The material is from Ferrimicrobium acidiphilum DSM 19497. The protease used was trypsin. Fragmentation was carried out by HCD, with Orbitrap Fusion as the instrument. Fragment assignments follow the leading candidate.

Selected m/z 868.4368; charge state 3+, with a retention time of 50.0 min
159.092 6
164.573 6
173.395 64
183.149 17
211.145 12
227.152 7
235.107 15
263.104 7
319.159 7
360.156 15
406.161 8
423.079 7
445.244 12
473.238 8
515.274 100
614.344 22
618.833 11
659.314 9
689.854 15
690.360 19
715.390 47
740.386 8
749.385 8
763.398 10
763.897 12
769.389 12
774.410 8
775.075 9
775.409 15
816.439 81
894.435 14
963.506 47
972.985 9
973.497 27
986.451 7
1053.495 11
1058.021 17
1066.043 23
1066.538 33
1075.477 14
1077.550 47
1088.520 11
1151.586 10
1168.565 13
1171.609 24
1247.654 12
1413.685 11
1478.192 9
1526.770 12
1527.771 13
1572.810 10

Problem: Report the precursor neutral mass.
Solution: 2602.289 Da = 3 × (m/z − 1.00728).

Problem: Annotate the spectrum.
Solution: y4 515.274, y5 614.344, y6 715.390, y7 816.439, y8 963.506, y9 1077.550, y11 1247.654, y14 1572.810, y17²⁺ 972.985, y18²⁺ 1066.043, b2 263.104, b3 360.156, b4 473.238, b5 659.314, b12 1413.685, b13 1526.770, b15²⁺ 894.435, a2 235.107, a4 445.244, int PL-CO 183.149, int PL 211.145, int PLWEDK 769.389, imm W 159.092, y18²⁺ isotope 1066.538, b13 isotope 1527.771

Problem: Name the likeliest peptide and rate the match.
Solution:
1. DFPLWEDKPIDGINFTTVPGWR	99%